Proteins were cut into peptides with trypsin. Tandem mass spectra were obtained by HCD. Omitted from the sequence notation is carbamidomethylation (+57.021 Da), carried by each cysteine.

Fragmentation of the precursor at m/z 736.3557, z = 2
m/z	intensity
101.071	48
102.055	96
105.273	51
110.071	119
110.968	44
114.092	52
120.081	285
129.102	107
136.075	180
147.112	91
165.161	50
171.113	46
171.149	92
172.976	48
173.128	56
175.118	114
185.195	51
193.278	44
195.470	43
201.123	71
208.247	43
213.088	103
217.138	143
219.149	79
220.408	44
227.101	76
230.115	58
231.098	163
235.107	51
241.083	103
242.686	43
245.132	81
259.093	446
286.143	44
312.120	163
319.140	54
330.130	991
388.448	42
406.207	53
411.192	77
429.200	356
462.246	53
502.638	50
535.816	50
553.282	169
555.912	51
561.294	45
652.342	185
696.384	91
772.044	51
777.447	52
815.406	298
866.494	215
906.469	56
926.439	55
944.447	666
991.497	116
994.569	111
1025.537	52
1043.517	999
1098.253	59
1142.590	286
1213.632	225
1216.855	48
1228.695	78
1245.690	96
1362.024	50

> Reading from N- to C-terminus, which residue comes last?
Arginine, written R.

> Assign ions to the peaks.
m/z 1043.52: y9
m/z 330.13: b3
m/z 944.45: y8
m/z 259.09: b2
m/z 429.20: b4
m/z 815.41: y7
m/z 1142.59: y10
m/z 120.08: immonium F
m/z 1213.63: y11
m/z 652.34: y6
m/z 136.08: immonium Y
m/z 553.28: y5
m/z 231.10: a2
m/z 312.12: b3-H2O
m/z 175.12: y1
m/z 241.08: b2-H2O
m/z 102.06: a1
m/z 411.19: b4-H2O
m/z 926.44: y8-H2O
m/z 406.21: y4
m/z 235.11: int(FS)
m/z 171.11: int(AV)

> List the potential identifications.
- (+42.01)-SEAVVEYVFSGSR (prob. 0.99)

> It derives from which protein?
Staphylococcal nuclease domain-containing protein 1 (SND1, Q7KZF4), residues 527 to 539.